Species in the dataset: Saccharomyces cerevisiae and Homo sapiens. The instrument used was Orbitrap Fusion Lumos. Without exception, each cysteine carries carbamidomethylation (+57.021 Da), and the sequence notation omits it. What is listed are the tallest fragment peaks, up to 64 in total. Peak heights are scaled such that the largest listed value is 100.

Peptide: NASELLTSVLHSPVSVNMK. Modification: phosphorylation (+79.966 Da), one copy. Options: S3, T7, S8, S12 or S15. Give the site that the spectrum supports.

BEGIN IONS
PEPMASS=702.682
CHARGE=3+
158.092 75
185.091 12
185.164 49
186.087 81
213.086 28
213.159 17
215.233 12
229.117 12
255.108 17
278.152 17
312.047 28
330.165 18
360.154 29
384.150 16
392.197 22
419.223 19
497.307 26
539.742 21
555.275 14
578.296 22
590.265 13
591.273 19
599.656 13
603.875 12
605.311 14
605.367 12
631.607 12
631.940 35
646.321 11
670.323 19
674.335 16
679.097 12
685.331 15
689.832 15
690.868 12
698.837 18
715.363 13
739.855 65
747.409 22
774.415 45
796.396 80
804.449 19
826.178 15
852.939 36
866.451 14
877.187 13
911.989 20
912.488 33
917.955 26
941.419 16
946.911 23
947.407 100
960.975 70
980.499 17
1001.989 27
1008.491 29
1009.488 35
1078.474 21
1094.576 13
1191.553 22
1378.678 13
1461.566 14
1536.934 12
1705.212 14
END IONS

The answer is S12, corresponding to NASELLTSVLHS[Phospho]PVSVNMK. S12, not S15, is consistent with y5 at 578.296 and y7 at 774.415. A modification at S12 accounts for y9^2 at 539.742, y9 at 1078.474 and y10 at 1191.553, whereas one at S8 does not. Ion(s) y9^2 at 539.742, y9 at 1078.474 and y10 at 1191.553: match for S12, no match for T7.

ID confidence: 99%
Labelled peaks:
b2 186.087
y14^2 796.396
a2 158.092
y17^2 960.975
y13^2 739.855
VL-28 internal 185.164
y7 774.415
y15^2 852.939
y17-98^2 iso1 912.488
y5 578.296
y14-98^2 747.409
y3 392.197
y10 1191.553
y9^2 539.742
y9 1078.474
y17-98^2 911.989
SEL internal 330.165
VL internal 213.159
b3-18 255.108
y2 278.152
b4-18 384.150
y8 941.419
y13-98^2 690.868